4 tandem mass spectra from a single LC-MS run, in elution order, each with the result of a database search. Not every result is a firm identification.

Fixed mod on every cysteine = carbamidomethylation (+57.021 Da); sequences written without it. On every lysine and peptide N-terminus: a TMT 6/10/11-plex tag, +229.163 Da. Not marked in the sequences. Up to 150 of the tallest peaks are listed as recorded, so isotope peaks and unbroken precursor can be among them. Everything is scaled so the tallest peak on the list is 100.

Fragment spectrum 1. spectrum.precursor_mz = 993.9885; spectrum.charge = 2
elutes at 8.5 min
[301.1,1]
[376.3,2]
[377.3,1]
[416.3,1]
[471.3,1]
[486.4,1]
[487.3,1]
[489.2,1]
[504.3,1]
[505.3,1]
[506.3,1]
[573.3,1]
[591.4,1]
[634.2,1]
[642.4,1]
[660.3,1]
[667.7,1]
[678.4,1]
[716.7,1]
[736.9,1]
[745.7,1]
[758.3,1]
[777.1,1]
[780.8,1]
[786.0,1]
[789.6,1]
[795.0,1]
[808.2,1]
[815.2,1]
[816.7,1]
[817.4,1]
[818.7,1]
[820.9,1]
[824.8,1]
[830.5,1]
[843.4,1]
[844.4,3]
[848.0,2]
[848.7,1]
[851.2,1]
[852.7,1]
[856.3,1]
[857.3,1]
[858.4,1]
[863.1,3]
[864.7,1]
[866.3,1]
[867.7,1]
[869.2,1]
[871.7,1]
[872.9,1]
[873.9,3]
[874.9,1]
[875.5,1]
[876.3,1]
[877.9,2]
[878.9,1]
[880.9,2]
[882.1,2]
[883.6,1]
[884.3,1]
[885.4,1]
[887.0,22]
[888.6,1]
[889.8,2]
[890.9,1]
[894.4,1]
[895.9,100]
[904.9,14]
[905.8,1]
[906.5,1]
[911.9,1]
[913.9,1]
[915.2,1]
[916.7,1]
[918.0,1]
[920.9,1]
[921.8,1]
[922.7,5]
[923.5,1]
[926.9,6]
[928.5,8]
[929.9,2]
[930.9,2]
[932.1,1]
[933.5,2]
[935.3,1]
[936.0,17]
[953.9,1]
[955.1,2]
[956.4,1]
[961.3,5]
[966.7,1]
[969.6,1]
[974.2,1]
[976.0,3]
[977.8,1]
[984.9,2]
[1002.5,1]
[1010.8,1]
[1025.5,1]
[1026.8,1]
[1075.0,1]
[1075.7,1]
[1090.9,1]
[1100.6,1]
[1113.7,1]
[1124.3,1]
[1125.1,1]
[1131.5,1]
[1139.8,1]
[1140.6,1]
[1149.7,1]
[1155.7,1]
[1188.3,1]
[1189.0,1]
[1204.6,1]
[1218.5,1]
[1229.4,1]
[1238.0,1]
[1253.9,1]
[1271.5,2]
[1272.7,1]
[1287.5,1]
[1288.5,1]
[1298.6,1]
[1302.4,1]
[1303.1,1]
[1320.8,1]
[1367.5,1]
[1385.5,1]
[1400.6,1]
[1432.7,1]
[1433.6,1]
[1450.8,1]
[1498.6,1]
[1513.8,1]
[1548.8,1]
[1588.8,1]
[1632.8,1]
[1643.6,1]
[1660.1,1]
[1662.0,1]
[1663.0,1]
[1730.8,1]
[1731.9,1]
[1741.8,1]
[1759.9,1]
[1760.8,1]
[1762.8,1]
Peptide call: ASTSKS(ph)ESS(ph)QK
Estimated probability: 35%
Also possible: ASTSKS(ph)ES(ph)SQK - 30%; ASTSKSES(ph)S(ph)QK - 15%
Too few site-determining ions to place the modification firmly.
Peak labels for the first candidate:
887.0  y5
844.4  y10^2
984.9  precursor-H2O^2

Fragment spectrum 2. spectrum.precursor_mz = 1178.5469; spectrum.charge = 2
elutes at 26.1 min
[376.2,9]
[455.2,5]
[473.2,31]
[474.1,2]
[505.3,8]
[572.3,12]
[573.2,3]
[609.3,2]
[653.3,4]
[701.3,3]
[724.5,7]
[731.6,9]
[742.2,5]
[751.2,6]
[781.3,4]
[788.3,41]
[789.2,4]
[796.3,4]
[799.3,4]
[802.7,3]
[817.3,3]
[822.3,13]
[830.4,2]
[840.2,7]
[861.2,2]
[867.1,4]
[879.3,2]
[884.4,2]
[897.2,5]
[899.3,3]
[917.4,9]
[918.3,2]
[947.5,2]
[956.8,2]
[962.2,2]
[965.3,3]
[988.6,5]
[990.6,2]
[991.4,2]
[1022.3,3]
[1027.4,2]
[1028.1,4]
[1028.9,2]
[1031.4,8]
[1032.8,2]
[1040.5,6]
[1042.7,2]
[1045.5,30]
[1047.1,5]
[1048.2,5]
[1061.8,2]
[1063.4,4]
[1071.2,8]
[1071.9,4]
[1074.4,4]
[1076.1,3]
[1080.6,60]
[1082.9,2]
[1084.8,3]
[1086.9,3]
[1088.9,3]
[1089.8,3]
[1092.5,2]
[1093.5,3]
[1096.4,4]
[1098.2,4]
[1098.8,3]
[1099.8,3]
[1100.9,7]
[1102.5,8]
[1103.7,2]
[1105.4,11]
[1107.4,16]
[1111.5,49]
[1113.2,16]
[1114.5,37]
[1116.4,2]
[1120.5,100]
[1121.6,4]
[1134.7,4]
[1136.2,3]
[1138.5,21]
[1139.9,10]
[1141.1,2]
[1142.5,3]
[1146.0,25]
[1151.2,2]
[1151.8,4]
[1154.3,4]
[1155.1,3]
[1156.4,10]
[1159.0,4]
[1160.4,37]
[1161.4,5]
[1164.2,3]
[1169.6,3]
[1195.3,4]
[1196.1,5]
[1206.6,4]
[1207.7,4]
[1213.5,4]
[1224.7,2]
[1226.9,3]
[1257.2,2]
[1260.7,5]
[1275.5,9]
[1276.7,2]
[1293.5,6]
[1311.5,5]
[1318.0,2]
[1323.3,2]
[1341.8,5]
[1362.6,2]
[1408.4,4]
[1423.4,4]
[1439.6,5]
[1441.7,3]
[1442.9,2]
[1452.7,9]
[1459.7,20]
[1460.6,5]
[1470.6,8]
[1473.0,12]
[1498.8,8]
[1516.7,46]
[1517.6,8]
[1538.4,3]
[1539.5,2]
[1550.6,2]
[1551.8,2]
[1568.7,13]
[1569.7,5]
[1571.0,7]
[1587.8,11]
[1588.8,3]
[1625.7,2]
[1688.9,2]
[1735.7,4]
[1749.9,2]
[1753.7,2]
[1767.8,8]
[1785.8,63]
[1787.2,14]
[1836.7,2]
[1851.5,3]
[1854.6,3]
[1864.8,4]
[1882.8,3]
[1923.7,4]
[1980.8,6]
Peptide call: SSS(ph)PTAGPSTEGAEGPEEK
Estimated probability: 75%
Also possible: SS(ph)SPTAGPSTEGAEGPEEK - 15%; S(ph)SSPTAGPSTEGAEGPEEK - 5%
Too few site-determining ions to place the modification firmly.
Peak labels for the first candidate:
1785.8  y16
1516.7  y13
788.3  y5
473.2  b3-H3PO4
1045.5  y8
1459.7  y12
822.3  b6-H2O
1568.7  b14
1587.8  y14
1156.4  y9-H2O
917.4  y6
1275.5  y10
731.6  y4
376.2  y1 or a2
1470.6  b14-H3PO4
1517.6  y13 isotope
1498.8  y13-H2O
1767.8  y16-H2O
505.3  y2
840.2  b6
1293.5  b11-H2O
1980.8  b18
1460.6  y12 isotope
742.2  b6-H3PO4
1311.5  b11
988.6  y7
1439.6  b13
1213.5  b11-H3PO4
799.3  b7-H3PO4
789.2  y5 isotope
1063.4  b9-H2O
1588.8  y14 isotope
1882.8  b18-H3PO4
1441.7  y12-H2O
918.3  y6 isotope
474.1  b3-H3PO4 isotope
1551.8  b14-H2O isotope
1550.6  b14-H2O
879.3  b7-H2O
1625.7  b15
1276.7  y10 isotope
1753.7  b17-H3PO4
1362.6  y11

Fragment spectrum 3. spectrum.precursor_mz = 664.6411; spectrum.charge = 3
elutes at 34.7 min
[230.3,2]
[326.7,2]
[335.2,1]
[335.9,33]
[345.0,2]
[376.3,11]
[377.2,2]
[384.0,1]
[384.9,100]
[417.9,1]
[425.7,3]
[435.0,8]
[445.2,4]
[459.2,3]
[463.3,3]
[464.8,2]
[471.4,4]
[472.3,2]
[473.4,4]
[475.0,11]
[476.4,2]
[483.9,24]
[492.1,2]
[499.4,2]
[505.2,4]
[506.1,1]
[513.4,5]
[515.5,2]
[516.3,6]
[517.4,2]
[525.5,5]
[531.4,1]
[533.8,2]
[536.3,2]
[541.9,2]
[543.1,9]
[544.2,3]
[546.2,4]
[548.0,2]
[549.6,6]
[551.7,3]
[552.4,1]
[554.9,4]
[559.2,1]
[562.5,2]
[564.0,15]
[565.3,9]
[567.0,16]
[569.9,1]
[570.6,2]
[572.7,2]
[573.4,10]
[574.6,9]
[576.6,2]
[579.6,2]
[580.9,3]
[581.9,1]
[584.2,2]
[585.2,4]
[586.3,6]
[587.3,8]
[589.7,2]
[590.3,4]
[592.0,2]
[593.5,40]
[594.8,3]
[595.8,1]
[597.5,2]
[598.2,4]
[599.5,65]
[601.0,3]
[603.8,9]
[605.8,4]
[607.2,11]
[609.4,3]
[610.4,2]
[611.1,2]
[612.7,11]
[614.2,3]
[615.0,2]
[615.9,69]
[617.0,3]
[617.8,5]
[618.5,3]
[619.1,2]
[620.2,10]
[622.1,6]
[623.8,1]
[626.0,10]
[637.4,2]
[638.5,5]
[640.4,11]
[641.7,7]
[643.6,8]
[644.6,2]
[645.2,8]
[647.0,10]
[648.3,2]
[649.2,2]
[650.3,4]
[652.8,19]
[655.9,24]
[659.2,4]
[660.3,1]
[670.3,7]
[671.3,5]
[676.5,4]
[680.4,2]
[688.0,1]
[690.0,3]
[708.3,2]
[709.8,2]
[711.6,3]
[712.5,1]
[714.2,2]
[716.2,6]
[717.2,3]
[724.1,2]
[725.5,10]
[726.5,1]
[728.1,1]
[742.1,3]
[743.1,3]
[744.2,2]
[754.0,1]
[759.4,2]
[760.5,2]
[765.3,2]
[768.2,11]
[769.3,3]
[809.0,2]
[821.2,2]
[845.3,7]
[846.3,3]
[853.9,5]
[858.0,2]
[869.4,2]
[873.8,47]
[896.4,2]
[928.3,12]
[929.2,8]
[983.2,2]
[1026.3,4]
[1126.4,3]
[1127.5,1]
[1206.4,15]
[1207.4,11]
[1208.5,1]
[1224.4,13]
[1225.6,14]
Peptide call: GGDSIGET(ph)PTPGAS(ph)K
Estimated probability: 99%
Chemical formula: C72[13C]8H134N18[15N]2O34P2
Calculated monoisotopic mass: 1990.9056 Da
Peak labels:
384.9  y5^2
335.9  y5-H3PO4^2 or y4^2
483.9  y7^2
564.0  b10-H3PO4^2
1206.4  b10-H2O
1224.4  b10
928.3  b8-H3PO4
376.3  y1
768.2  y5
612.7  b10^2 or b11-H3PO4^2
1207.4  b10-H2O isotope
725.5  b13^2
573.4  y4-H3PO4
603.8  b10-H2O^2
565.3  y8-H2O^2
543.1  y2
435.0  y7-H3PO4^2 or y6^2
929.2  b8-H3PO4 isotope
845.3  b7
670.3  y5-H3PO4
516.3  y3-H3PO4
445.2  y2-H3PO4
546.2  b4
1026.3  b8
659.2  b5
846.3  b7 isotope
544.2  y2 isotope
459.2  b3
769.3  y5 isotope
614.2  y3
1126.4  b10-H3PO4
517.4  y3-H3PO4 isotope
377.2  y1 isotope
1127.5  b10-H3PO4 isotope
660.3  b5 isotope

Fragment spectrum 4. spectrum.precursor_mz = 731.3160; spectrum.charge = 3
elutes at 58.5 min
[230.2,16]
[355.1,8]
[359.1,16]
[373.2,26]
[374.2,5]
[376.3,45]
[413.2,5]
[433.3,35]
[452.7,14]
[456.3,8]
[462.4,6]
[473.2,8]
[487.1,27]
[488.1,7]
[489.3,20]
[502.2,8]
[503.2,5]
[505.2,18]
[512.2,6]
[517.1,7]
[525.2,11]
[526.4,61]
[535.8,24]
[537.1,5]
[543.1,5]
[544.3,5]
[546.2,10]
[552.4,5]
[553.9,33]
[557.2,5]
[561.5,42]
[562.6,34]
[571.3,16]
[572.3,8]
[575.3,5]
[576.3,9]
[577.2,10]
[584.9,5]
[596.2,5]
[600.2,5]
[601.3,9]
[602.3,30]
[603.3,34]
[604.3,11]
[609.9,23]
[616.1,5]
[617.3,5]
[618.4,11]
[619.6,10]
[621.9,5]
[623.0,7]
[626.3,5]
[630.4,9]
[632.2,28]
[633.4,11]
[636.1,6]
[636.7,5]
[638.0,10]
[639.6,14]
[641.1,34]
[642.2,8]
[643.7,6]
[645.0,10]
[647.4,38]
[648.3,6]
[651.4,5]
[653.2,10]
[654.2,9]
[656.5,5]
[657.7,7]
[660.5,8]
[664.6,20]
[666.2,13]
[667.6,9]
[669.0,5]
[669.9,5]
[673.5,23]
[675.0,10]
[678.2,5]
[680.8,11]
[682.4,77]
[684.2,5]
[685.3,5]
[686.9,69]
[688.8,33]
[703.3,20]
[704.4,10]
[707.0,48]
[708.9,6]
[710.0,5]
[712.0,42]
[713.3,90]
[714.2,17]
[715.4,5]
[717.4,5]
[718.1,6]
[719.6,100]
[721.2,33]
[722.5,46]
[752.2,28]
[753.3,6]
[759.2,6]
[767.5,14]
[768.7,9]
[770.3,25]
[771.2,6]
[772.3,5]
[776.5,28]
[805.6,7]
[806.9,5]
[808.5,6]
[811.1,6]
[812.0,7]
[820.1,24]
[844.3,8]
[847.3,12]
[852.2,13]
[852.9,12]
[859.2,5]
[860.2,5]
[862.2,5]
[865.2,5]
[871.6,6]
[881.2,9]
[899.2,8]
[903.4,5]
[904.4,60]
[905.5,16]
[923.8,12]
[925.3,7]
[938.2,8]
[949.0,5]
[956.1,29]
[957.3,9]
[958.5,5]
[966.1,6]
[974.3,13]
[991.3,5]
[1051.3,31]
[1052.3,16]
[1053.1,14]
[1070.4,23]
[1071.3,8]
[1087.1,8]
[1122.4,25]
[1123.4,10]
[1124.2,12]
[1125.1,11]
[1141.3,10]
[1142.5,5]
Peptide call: EPFEDGFANGEEST(ph)PTR
Estimated probability: 85%
Also possible: EPFEDGFANGEES(ph)TPTR - 10%
Too few site-determining ions to place the modification firmly.
Chemical formula: C88[13C]4H136N22[15N]O37P
Calculated monoisotopic mass: 2190.9310 Da
Peak labels for the first candidate:
904.4  b6
561.5  b8^2
712.0  b11^2
647.4  b10^2
603.3  b3
641.1  y5
553.9  y4
1051.3  b7
956.1  y8
776.5  b12^2
373.2  y3
1122.4  b8
770.3  y6
535.8  y9^2
673.5  y12^2
1070.4  y9
359.1  b1
905.5  b6 isotope
571.3  y10^2
1052.3  b7 isotope
847.3  b5
604.3  b3 isotope
1141.3  y10
1123.4  b8 isotope
957.3  y8 isotope
881.2  y7-H2O
1071.3  y9 isotope
899.2  y7
355.1  y3-H2O
642.2  y5 isotope
771.2  y6 isotope
374.2  y3 isotope
543.1  y5-H3PO4

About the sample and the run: Species: Homo sapiens. Conditions of this sample: strain: HEK293T; material: cells; extract: phosphopeptide enrichment (Fe-NTA); fraction: 2. Digest: trypsin. Run on Orbitrap Fusion Lumos, fragmented with CID. Fragment masses are of low resolution, good to about 0.5 m/z.